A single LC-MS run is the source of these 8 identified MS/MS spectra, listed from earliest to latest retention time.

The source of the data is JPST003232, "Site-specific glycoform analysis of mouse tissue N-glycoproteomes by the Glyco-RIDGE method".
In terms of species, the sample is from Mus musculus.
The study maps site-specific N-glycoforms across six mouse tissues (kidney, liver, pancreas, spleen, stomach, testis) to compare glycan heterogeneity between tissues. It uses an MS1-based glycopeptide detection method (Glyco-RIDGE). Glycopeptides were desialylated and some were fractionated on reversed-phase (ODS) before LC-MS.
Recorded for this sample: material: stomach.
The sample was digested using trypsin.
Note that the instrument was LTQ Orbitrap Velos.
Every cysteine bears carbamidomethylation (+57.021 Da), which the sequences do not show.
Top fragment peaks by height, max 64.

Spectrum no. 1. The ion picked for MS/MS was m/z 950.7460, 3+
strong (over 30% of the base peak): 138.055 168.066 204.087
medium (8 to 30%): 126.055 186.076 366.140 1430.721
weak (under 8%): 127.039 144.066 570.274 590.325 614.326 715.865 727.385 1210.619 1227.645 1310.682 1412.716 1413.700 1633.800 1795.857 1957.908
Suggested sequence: VN[+1622.5816]SSLHSQISR
Estimated confidence: good, 90%
Ions assigned: HexNAc fragment at 138.055 | HexNAc fragment at 144.066 | HexNAc-2H2O at 168.066 | HexNAc-H2O at 186.076 | HexNAc at 204.087 | HexHexNAc at 366.140 | y5+ at 590.325 | Y0++ at 614.326 | Y1++ at 715.865 | y6+ at 727.385 | Y0+ at 1227.645 | Y1+ at 1430.721 | Y2+ at 1633.800 | Y3+ at 1795.857 | Y4+ at 1957.908

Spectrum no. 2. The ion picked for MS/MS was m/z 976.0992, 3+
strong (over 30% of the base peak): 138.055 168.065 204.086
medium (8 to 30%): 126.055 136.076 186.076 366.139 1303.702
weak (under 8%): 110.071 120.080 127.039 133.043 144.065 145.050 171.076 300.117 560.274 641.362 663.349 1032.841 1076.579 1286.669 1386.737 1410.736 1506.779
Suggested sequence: N[+1622.5816]ITAQICIDKK
Estimated confidence: good, 90%
Ions assigned: imm(C(cam)) at 133.043 | HexNAc fragment at 138.055 | HexNAc fragment at 144.065 | HexNAc-2H2O at 168.065 | HexNAc-H2O at 186.076 | HexNAc at 204.086 | HexHexNAc at 366.139 | b6+ at 641.362 | y5+ at 663.349 | y9+ at 1076.579 | Y0+ at 1303.702 | Y1+ at 1506.779

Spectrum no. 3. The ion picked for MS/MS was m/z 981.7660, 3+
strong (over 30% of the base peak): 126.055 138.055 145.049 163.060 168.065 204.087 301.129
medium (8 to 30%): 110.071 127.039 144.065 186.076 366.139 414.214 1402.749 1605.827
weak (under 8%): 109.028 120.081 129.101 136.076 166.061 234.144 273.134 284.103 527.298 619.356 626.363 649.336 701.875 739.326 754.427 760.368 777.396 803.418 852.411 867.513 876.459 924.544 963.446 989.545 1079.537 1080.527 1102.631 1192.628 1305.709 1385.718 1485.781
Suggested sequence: YHIIVQLGNMSK, glycosylated (about 1541 Da of glycan, composition uncertain)
Estimated confidence: good, 90%
Ions assigned: imm(H) at 110.071 | y1-H2O+ at 129.101 | imm(Y) at 136.076 | HexNAc fragment at 138.055 | HexNAc fragment at 144.065 | HexNAc-2H2O at 168.065 | HexNAc-H2O at 186.076 | HexNAc at 204.087 | y2+ at 234.144 | a2+ at 273.134 | b2+ at 301.129 | HexHexNAc at 366.139 | b3+ at 414.214 | b4+ at 527.298 | b5+ at 626.363 | y6+ at 649.336 | Y0++ at 701.875 | b6+ at 754.427 | y7-NH3+ at 760.368 | y7+ at 777.396 | Y1++ at 803.418 | b7+ at 867.513 | y8+ at 876.459 | b8+ at 924.544 | y9+ at 989.545 | y10+ at 1102.631 | Y0+ at 1402.749 | Y1+ at 1605.827

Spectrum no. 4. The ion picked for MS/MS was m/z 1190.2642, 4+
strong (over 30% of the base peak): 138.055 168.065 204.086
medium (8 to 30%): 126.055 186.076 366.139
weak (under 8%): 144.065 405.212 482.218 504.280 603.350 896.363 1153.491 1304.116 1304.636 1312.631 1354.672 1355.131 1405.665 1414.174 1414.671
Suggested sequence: YIQVVYLHNNNISAVGQNDFCR carrying about 2134 Da of N-glycan of unsettled composition
Estimated confidence: good, 90%
Ions assigned: HexNAc fragment at 138.055 | HexNAc fragment at 144.065 | HexNAc-2H2O at 168.065 | HexNAc-H2O at 186.076 | HexNAc at 204.086 | HexHexNAc at 366.139 | b3+ at 405.212 | y3+ at 482.218 | b4+ at 504.280 | b5+ at 603.350 | y7+ at 896.363 | y10+ at 1153.491 | Y0++ at 1312.631 | Y1++ at 1414.174 | Y1++ iso1 at 1414.671

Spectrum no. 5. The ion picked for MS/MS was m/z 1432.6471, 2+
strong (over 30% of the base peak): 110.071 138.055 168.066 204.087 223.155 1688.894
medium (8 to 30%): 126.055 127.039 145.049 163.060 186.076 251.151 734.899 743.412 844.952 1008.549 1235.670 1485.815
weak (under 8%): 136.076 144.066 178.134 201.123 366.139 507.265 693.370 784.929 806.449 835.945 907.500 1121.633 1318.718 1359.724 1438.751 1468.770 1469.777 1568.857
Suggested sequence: HIN[+1378.4757]LTTLSVAGGFR
Estimated confidence: good, 90%
Ions assigned: imm(H) at 110.071 | HexNAc fragment at 138.055 | HexNAc fragment at 144.066 | HexNAc-2H2O at 168.066 | HexNAc-H2O at 186.076 | internal LS at 201.123 | HexNAc at 204.087 | a2+ at 223.155 | b2+ at 251.151 | HexHexNAc at 366.139 | y5+ at 507.265 | y7+ at 693.370 | Y0++ at 743.412 | y8+ at 806.449 | Y1++ at 844.952 | y9+ at 907.500 | y10+ at 1008.549 | y11+ at 1121.633 | y12+ at 1235.670 | Y0+ at 1485.815 | Y1+ at 1688.894

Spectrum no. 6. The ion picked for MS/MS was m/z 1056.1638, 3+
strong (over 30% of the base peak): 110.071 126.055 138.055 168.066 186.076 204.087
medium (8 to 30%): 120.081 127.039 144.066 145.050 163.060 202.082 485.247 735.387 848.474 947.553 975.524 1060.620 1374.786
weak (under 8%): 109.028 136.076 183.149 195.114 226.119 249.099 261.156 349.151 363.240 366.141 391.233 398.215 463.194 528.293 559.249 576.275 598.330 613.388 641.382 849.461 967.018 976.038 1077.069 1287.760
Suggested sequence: NSFN[+1216.4229]ISNLLVLHLSHNK
Estimated confidence: good, 90%
Ions assigned: imm(H) at 110.071 | imm(F) at 120.081 | HexNAc fragment at 138.055 | HexNAc fragment at 144.066 | HexNAc-2H2O at 168.066 | HexNAc-H2O at 186.076 | b2+ at 202.082 | HexNAc at 204.087 | y2+ at 261.156 | b3+ at 349.151 | HexHexNAc at 366.141 | y3+ at 398.215 | b4+ at 463.194 | y4+ at 485.247 | b5-NH3+ at 559.249 | b5+ at 576.275 | y5+ at 598.330 | y6+ at 735.387 | y7+ at 848.474 | Y0++ at 975.524 | y9+ at 1060.620 | Y1++ at 1077.069 | y11+ at 1287.760 | y12+ at 1374.786

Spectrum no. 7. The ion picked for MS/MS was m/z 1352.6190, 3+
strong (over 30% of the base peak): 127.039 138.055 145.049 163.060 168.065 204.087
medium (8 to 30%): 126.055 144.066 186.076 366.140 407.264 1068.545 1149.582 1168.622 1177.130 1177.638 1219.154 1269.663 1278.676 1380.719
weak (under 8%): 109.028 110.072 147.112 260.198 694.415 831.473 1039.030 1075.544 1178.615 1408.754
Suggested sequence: WPERLSALDNLLN[+1702.5813]HSSIFLK
Estimated confidence: good, 90%
Ions assigned: imm(H) at 110.072 | HexNAc fragment at 138.055 | HexNAc fragment at 144.066 | y1+ at 147.112 | HexNAc-2H2O at 168.065 | HexNAc-H2O at 186.076 | HexNAc at 204.087 | y2+ at 260.198 | HexHexNAc at 366.140 | y3+ at 407.264 | y6+ at 694.415 | y7+ at 831.473 | b18-NH3++ at 1039.030 | b9+ at 1068.545 | Y0++ at 1177.130 | Y0++ iso1 at 1177.638 | Y1++ at 1278.676 | b12+ at 1408.754

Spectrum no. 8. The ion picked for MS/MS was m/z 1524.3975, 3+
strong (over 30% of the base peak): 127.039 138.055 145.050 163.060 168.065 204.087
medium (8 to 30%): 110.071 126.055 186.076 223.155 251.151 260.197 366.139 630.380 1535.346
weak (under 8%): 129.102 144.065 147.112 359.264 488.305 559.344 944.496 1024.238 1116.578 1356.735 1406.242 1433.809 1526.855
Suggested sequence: HLN[+1702.5813]SSLPRPQPAILLLTAAQDAAEVLK selected as M+2
Estimated confidence: good, 90%
Ions assigned: imm(H) at 110.071 | y1-H2O+ at 129.102 | HexNAc fragment at 138.055 | HexNAc fragment at 144.065 | y1+ at 147.112 | HexNAc-2H2O at 168.065 | HexNAc-H2O at 186.076 | HexNAc at 204.087 | a2+ at 223.155 | b2+ at 251.151 | y2+ at 260.197 | y3+ at 359.264 | HexHexNAc at 366.139 | y4+ at 488.305 | y5+ at 559.344 | y6+ at 630.380 | y9+ at 944.496 | y11+ at 1116.578 | Y0++ at 1433.809 | Y1++ at 1535.346